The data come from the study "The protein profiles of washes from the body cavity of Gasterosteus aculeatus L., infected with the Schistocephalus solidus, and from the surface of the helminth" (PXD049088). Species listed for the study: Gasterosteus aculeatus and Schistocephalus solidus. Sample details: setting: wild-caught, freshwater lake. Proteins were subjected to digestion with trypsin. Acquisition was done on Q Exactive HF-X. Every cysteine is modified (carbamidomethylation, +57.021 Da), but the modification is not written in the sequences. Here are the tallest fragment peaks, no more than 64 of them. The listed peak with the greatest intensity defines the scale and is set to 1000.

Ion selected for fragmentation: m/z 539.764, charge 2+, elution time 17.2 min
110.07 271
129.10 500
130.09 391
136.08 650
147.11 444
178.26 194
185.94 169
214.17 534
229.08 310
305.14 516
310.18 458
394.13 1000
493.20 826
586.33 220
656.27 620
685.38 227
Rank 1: [Delta:H(2)C(2)]-DDHVYIYK
Posterior probability: 85%
Other contenders: something unlisted [15%]
Calculated monoisotopic mass: 1077.5131 Da; Share of listed intensity explained: 81%; Cleavages seen: 5 of 7; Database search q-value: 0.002; Observed mass: 1077.513 Da
Peak annotations: y1 = 147.11; y2 = 310.18; y4 = 586.33; y5 = 685.38; b3 = 394.13; b4 = 493.20; b5 = 656.27; y1-H2O = 129.10; y1-NH3 = 130.09; a2 = 229.08; immonium H = 110.07; immonium Y = 136.08